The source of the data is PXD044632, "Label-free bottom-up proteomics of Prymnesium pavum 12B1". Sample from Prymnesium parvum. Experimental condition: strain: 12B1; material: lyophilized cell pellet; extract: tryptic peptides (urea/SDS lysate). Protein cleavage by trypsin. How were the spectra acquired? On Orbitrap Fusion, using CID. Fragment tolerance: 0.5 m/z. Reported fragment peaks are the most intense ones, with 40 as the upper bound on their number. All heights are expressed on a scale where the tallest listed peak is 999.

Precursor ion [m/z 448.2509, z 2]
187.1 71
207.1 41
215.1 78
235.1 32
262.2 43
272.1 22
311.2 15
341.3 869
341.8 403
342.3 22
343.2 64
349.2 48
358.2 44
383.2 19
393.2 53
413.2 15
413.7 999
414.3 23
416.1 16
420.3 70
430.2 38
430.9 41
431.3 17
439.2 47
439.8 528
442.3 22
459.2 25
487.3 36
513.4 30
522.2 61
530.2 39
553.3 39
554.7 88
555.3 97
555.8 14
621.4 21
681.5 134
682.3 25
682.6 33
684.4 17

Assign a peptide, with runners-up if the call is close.
DVPAGIAPR (prob. 98%)

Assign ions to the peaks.
341.3  y7²⁺
681.5  y7
215.1  b2
187.1  a2
343.2  y3
553.3  b6
513.4  y5
682.3  y7+i
272.1  y2
383.2  b4